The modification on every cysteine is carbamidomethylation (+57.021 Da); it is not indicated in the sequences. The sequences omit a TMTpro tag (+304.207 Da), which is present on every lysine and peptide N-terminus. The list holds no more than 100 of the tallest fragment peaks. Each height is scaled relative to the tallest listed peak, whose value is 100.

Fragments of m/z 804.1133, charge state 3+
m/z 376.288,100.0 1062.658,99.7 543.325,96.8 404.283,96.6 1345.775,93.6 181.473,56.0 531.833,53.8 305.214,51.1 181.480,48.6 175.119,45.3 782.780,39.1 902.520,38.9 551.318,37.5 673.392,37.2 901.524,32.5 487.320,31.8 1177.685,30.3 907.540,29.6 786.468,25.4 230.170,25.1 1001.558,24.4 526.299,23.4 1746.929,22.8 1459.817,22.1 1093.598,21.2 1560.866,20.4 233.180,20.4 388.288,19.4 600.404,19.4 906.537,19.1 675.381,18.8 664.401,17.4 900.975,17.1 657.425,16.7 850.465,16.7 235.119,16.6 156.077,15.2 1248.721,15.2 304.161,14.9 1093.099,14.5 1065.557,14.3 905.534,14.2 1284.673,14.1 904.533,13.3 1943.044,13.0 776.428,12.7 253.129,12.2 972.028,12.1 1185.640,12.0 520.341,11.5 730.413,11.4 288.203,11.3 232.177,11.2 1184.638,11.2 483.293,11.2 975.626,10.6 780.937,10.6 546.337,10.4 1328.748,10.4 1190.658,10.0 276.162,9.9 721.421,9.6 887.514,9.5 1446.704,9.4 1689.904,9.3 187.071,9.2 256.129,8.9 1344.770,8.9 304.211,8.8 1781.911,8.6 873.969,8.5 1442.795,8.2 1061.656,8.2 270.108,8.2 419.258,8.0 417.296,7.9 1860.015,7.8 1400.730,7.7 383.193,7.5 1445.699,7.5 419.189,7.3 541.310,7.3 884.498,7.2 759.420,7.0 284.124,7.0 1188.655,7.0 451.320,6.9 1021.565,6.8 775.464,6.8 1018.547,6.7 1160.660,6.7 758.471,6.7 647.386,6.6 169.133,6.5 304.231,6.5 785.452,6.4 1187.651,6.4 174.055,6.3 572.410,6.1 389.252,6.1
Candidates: {"VM(ox)LGETNPADSKPGTIR": "99%"}
Modifications: oxidation on M2 | Molecular formula: C91[13C]14H178N24[15N]4O33S | Precursor error: -0.1 ppm | Matched intensity: 62% | Bond coverage: 15 of 16 | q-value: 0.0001 | Neutral mass: 2409.318 Da | Stretches of unproven order: P13-G14
Marked peaks: 175.12 is y1 | 288.20 is y2 | 389.25 is y3 | 543.33 is y5 | 975.63 is y6 | 1062.66 is y7 | 531.83 is y7^2+ | 1177.69 is y8 | 1248.72 is y9 | 1345.78 is y10 | 673.39 is y10^2+ | 1459.82 is y11 | 730.41 is y11^2+ | 1560.87 is y12 | 780.94 is y12^2+ | 1689.90 is y13 | 1746.93 is y14 | 873.97 is y14^2+ | 1860.02 is y15 | 404.28 is b1 | 551.32 is b2 | 664.40 is b3 | 721.42 is b4 | 850.47 is b5 | 1065.56 is b7 | 526.30 is y5-NH3 | 1160.66 is y8-NH3 | 1328.75 is y10-NH3 | 1442.80 is y11-NH3 | 1943.04 is y16-CH4SO | 487.32 is b2-CH4SO | 600.40 is b3-CH4SO | 657.43 is b4-CH4SO | 786.47 is b5-CH4SO | 887.51 is b6-CH4SO | 1001.56 is b7-CH4SO | 1284.67 is b10-CH4SO | 376.29 is a1 | 782.78 is p-CH4SO^3+ | 187.07 is internal GE | 256.13 is internal PGT | 284.12 is internal PAD | 520.34 is internal SK | 305.21 is cleaved tag

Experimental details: Species in the dataset: Homo sapiens and Mus musculus. Recorded for this sample: run type: fraction series; material: hippocampus; tmt channels: wild type and Crbn knockout mice (4 each); fraction: 14. Proteins were proteolysed with trypsin. MS/MS on Orbitrap Eclipse, fragmentation by HCD.